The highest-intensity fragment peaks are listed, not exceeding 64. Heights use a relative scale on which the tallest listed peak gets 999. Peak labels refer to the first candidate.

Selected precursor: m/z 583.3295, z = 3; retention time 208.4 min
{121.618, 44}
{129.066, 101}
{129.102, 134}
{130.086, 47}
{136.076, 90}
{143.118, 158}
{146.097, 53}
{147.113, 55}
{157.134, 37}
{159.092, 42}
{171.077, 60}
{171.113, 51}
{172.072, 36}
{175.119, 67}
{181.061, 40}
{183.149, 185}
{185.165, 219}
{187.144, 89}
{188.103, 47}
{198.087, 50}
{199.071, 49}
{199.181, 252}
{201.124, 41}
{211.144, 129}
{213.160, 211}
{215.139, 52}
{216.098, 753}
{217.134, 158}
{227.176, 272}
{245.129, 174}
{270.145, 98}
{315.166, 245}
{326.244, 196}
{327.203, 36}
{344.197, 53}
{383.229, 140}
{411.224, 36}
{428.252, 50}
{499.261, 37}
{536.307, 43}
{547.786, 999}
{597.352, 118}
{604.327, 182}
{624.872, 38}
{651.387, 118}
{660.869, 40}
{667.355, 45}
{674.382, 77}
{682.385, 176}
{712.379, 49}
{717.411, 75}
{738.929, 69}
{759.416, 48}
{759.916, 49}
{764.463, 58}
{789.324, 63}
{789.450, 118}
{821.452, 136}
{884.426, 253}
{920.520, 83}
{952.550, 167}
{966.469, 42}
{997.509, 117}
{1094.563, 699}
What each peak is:
147.113  y1
597.352  y4
712.379  y5
884.426  y7
997.509  y8
499.261  y8²⁺
1094.563  y9
547.786  y9²⁺
604.327  y10²⁺
660.869  y11²⁺
717.411  y12²⁺
216.098  b2
315.166  b3
428.252  b4
129.102  y1-H2O
130.086  y1-NH3
217.134  y3-NH3²⁺
198.087  b2-H2O
199.071  b2-NH3
411.224  b4-NH3
188.103  a2
143.118  int LG-CO
171.113  int LG
183.149  int IP-CO
185.165  int VL-CO
199.181  int LL-CO
211.144  int IP
213.160  int VL
227.176  int LL
326.244  int VLL
327.203  int NVL
Likeliest peptide: TNVLLIPLGDDFRFK (99%)
Mods: none
Monoisotopic mass: 1746.9669 Da
Protein match: Alpha-mannosidase 2 (alpha-Man-IIa, Q24451)
Location: 394-408
Stretches of unproven order: T1-N2, G9-D10, F12-F14

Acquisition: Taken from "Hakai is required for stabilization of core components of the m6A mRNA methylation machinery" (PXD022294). organism=Drosophila melanogaster. Sample conditions: strain: S2R+; material: cells; genotype: control knockdown (lacZ dsRNA). Digested with trypsin. Tandem mass spectra were obtained on Q Exactive Plus by means of HCD fragmentation.